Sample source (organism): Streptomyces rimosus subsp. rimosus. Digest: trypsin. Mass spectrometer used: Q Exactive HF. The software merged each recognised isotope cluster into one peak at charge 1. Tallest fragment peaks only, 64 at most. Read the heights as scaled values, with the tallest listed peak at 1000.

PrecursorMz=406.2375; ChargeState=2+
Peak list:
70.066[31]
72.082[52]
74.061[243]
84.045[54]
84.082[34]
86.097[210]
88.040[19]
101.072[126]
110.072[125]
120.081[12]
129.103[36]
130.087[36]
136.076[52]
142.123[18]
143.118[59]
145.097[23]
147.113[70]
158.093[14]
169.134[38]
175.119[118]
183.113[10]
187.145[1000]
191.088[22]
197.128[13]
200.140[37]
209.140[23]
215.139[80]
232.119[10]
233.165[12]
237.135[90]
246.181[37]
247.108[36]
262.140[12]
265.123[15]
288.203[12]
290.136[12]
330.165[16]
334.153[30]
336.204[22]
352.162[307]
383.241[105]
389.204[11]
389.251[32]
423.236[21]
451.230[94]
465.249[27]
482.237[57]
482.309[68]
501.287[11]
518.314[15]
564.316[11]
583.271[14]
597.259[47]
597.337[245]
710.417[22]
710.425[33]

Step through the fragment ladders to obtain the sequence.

Taking the precursor at m/z 406.2375 with its charge of 2+, we get a neutral mass of 810.460 Da.

y ions, from the C-terminus, starting at water plus a proton (19.018):
y1 147.113: +128.095 = K
y2 246.181: +99.068 = V
y3 383.241: +137.060 = H
y4 482.309: +99.068 = V
y5 597.337: +115.028 = D
y6 710.417: +113.080 = L/I
From: last y ion; to: whole peptide (MH+); difference: 101.05 = T

b series, read from the N-terminus, starting from a proton (1.007):
b2 215.139: +214.132 = a gap that fits L/I + T (order open)
b3 330.165: +115.026 = D

Peptide matched to the spectrum: TLDVHVK, computed mass 810.460 Da. The masses do not tell L from I, so that choice is not read from the ladders.

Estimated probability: 99%
Peak identities:
147.113	y(1) +K
246.181	y(2) +V
383.241	y(3) +H
482.309	y(4) +V
597.337	y(5) +D
710.417	y(6) +L
215.139	b(2) +TL
330.165	b(3) +D
129.103	y(1)-H2O
130.087	y(1)-NH3
197.128	b(2)-H2O
74.061	a(1)
187.145	a(2)
209.140	internal VH-CO
237.135	internal VH
336.204	internal VHV
352.162	internal DVH
451.230	internal DVHV
465.249	internal LDVH
72.082	imm V
84.082	imm K-NH3
86.097	imm L/I
88.040	imm D
110.072	imm H